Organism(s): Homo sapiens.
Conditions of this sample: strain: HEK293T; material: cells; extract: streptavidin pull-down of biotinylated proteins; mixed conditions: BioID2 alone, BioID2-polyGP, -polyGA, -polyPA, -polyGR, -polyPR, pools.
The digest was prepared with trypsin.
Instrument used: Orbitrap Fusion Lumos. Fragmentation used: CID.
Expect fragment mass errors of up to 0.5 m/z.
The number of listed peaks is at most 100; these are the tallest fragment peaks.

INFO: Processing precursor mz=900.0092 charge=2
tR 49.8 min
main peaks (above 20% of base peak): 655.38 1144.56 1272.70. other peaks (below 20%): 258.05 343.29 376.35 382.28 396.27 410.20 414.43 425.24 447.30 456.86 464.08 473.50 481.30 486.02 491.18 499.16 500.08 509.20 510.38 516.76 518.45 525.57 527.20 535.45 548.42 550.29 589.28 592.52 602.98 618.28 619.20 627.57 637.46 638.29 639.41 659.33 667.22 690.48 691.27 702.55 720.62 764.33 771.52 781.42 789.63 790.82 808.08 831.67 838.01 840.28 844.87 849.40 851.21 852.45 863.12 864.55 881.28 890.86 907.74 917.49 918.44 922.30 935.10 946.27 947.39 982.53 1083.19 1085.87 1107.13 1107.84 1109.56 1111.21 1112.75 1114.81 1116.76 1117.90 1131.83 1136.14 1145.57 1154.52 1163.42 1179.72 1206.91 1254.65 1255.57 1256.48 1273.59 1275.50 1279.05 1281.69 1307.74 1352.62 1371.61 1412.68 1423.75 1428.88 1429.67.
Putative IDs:
1) TGVIGVQPEEVTAAAK(tmt) [very high]
Precursor mass error: -0.0 ppm; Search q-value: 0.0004; Measured neutral mass: 1798.004 Da; Order not fixed by the main ion series: T1-V3, G5-V6, P8-E9
Peaks accounted for:
m/z 376.35: y1
m/z 447.30: y2
m/z 518.45: y3
m/z 589.28: y4
m/z 690.48: y5
m/z 789.63: y6
m/z 918.44: y7
m/z 1144.56: y9
m/z 1272.70: y10
m/z 1428.88: y12
m/z 258.05: b3
m/z 527.20: b6
m/z 655.38: b7
m/z 1281.69: b13
m/z 1352.62: b14
m/z 1423.75: b15
m/z 1254.65: y10-H2O
m/z 410.20: b5-H2O
m/z 509.20: b6-H2O
m/z 637.46: b7-H2O
m/z 864.55: b9-NH3
m/z 343.29: a4
m/z 982.53: a10
m/z 771.52: y6-H2O or y13++
m/z 790.82: y6 iso1
m/z 1145.57: y9 iso1
m/z 1273.59: y10 iso1